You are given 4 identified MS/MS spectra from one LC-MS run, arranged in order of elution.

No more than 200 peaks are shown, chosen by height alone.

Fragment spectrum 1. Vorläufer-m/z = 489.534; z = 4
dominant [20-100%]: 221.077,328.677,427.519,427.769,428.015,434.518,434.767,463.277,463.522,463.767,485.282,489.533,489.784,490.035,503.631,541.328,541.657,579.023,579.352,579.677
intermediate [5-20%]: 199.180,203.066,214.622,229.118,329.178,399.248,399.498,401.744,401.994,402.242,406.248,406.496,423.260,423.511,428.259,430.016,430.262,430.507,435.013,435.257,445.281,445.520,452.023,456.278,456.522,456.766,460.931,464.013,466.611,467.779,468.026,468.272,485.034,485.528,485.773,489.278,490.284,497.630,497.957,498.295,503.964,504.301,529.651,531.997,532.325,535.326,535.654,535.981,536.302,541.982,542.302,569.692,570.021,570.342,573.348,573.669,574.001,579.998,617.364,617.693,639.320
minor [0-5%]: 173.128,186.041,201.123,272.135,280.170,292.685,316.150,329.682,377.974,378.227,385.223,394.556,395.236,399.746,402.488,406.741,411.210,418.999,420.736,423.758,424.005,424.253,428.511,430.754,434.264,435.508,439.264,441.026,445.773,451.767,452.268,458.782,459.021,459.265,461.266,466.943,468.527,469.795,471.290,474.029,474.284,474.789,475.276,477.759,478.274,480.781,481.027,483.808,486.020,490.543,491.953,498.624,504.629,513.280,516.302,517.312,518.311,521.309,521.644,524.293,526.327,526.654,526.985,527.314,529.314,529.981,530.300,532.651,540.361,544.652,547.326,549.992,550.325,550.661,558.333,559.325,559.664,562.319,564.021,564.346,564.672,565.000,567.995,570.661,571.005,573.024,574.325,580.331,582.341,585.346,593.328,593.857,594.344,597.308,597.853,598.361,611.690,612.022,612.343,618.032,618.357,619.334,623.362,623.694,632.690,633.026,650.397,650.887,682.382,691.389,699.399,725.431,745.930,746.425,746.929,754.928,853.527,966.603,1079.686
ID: RDRIDIANARAKKLIDS (secure, 99%)
Modified residues: none
Elemental formula: C82H147N29O26
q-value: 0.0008
Precursor neutral mass: 1954.107 Da
Peak assignments: 489.78: prec++++ M+1 | 489.53: prec++++ | 328.68: b5++ | 490.04: prec++++ M+2 | 579.02: b15+++ | 541.33: b4 | 579.35: b15+++ M+1 | 503.63: b13+++ | 485.28: prec-NH3++++ | 221.08: y2 | 503.96: b13+++ M+1 | 490.28: prec++++ M+3 | 485.03: prec-H2O++++ | 203.07: y2-H2O | 329.18: b5++ M+1 | 485.53: prec-NH3++++ M+1 | 617.36: b16+++ | 617.69: b16+++ M+1 | 504.30: b13+++ M+2 | 460.93: b12+++ | 214.62: b3++ | 639.32: b5-NH3 | 618.03: b16+++ M+2 | 650.40: y12++ | 394.56: b10+++ | 272.14: b2 | 411.21: b3-NH3 | 461.27: b12+++ M+1 | 593.86: y11++ | 682.38: b12-NH3++ | 477.76: b8++ | 385.22: b6++ | 746.93: b13-NH3++ M+1 | 420.74: b7++ | 746.43: b13-NH3++ | 316.15: y3-H2O | 524.29: b4-NH3 | 585.35: y11-NH3++ | 558.33: y10++ | 329.68: b5++ M+2 | 513.28: b9++ | 745.93: b13-H2O++ | 699.40: y13-NH3++

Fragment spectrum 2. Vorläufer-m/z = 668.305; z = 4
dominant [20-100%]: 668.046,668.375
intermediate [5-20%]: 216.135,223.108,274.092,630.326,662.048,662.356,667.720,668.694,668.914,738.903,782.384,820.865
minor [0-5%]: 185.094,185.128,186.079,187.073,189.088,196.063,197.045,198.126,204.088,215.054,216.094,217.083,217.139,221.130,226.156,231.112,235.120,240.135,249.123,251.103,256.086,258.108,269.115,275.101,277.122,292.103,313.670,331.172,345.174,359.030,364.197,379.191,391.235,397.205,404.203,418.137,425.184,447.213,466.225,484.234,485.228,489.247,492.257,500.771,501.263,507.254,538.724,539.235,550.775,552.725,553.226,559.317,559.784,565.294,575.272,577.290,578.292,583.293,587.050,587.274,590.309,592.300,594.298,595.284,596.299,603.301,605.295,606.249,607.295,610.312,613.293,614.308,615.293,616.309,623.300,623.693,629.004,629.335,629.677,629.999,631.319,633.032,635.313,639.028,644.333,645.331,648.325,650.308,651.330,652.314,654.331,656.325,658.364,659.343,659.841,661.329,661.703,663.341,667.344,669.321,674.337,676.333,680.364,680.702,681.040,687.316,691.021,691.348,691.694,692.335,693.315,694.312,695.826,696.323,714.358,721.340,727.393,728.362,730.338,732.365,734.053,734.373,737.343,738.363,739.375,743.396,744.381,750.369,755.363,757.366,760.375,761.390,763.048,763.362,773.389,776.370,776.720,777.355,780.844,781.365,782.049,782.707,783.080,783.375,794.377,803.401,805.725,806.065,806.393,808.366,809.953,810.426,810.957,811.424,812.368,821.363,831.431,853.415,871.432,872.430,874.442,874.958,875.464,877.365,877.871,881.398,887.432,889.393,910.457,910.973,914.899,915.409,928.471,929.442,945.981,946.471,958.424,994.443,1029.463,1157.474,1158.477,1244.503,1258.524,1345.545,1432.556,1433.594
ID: YSKQFTSSTSYNRGDSTFESKSY (secure, 99%)
Modified residues: none
Elemental formula: C116H168N30O43
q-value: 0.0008
Precursor neutral mass: 2669.191 Da
Peak assignments: 223.11: a2 | 820.87: y14++ | 484.23: y4 | 777.36: y13++ | 613.29: y5 | 821.36: y14++ M+1 | 958.42: y17++ | 269.12: y2 | 755.36: b6 | 914.90: y16++ | 251.10: b2 | 654.33: b5 | 595.28: y5-H2O | 397.21: y3 | 507.25: b4 | 929.44: b8 | 1029.46: b18++ | 696.32: y12++ M+1 | 812.37: y14-NH3++ | 687.32: y12-NH3++ | 695.83: y12++ | 466.23: y4-H2O | 489.25: b4-H2O

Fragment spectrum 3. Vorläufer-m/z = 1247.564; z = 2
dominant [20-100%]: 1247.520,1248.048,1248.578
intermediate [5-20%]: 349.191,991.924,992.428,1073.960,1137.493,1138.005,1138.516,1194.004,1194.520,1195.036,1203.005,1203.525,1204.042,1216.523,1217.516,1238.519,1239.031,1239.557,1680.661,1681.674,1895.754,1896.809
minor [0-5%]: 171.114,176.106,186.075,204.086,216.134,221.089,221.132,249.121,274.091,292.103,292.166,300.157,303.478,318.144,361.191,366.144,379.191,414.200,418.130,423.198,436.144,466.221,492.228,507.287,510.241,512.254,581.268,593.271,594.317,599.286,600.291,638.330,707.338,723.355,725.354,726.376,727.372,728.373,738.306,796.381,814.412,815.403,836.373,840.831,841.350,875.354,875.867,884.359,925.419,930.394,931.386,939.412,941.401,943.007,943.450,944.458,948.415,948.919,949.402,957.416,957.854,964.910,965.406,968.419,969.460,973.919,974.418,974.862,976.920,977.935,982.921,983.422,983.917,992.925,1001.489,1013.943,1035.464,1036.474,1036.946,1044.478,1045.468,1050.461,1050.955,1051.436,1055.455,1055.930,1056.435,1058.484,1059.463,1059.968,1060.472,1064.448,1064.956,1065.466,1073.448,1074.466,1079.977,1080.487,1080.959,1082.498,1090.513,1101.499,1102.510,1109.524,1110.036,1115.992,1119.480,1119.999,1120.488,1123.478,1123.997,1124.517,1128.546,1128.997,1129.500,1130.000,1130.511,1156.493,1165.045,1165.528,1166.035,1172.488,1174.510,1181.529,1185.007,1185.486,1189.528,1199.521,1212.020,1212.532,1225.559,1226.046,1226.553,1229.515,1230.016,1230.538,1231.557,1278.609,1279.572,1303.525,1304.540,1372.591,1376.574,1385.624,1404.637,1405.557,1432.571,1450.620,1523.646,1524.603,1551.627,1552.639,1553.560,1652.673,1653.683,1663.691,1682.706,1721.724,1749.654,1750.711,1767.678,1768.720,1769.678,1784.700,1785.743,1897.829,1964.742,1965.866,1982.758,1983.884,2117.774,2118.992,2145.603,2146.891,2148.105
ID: FTSSTSYNRGDSTFESKSYKMA (secure, 99%)
Modified residues: none
Elemental formula: C107H160N28O39S
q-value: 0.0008
Precursor neutral mass: 2493.113 Da
Peak assignments: 1239.03: prec-NH3++ | 1216.52: b11 | 1194.52: b21-NH3++ | 991.92: b18++ | 1217.52: b11 M+1 | 992.43: b18++ M+1 | 349.19: y3 | 814.41: y7 | 1278.61: y11 | 1064.96: b19-H2O++ M+1 | 982.92: b18-H2O++ | 599.29: y5 | 1064.45: b19-H2O++ | 983.42: b18-H2O++ M+1 | 1044.48: b9 | 512.25: y4 | 992.93: b18++ M+2 | 510.24: internal SYKM | 1165.05: y21-H2O++ | 727.37: y6 | 1129.00: b20-NH3++ | 1165.53: y21-NH3++ | 943.45: y8 | 1065.47: b19-H2O++ M+2 | 1166.04: y21-NH3++ M+1 | 983.92: b18-H2O++ M+2 | 1129.50: b20-NH3++ M+1 | 600.29: y5 M+1 | 948.92: b17++ M+1 | 1090.51: y9 | 1750.71: b16-NH3 | 1079.98: y19++ | 1101.50: b10 | 1663.69: b15-NH3 | 948.42: b17++ | 318.14: b3-H2O | 221.13: a2 | 1130.00: b20-NH3++ M+2 | 1102.51: b10 M+1 | 249.12: b2 | 1080.49: y19++ M+1 | 1965.87: b18-NH3 | 1036.47: y18++ | 939.41: b17-H2O++ | 1130.51: b20-NH3++ M+3 | 944.46: y8 M+1 | 581.27: y5-H2O | 884.36: b16++ | 728.37: y6 M+1 | 875.87: b16-NH3++ | 875.35: b16-H2O++

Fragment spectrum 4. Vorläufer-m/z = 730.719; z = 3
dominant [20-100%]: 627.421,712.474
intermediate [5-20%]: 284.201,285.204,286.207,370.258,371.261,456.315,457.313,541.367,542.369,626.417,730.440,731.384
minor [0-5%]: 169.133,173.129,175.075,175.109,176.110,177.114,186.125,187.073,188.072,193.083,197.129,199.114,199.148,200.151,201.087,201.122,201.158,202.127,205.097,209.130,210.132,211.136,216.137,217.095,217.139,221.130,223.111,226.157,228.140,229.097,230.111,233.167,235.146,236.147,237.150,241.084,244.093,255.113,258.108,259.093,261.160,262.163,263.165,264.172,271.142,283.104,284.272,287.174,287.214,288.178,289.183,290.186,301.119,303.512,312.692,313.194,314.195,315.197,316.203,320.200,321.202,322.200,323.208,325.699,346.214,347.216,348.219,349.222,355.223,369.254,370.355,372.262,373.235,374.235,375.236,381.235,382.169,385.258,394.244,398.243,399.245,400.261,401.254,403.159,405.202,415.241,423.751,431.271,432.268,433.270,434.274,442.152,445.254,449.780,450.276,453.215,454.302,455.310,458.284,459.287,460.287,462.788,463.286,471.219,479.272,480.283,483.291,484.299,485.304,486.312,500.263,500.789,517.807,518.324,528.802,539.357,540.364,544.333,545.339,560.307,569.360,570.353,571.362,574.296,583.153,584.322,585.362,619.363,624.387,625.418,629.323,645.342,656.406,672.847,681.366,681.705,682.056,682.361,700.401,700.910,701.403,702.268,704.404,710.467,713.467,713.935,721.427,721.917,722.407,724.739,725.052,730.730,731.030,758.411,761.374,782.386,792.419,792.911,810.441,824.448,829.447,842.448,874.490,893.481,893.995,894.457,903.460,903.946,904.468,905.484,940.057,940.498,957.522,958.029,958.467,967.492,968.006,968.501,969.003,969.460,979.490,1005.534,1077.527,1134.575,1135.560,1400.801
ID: AGKKSLEDQVEMLRTVKEE (probable, 90%)
Modified residues: none
Elemental formula: C92H160N26O33S
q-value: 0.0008
Precursor neutral mass: 2189.135 Da
Peak assignments: 259.09: y2-H2O | 1134.58: y9 | 967.49: y16++ | 957.52: b17++ | 893.48: b16++ | 958.03: b17++ M+1 | 1005.53: y8 | 874.49: y7 | 672.85: y11-NH3++ | 385.26: b4

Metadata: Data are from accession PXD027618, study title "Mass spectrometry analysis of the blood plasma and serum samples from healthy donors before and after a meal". The sample was taken from Homo sapiens. The sample: material: blood serum; clinical group: healthy; extract: endogenous peptides (below 10 kDa ultrafiltrate, C18 desalted). Prep note: protease digestion skipped. Run on Q Exactive HF.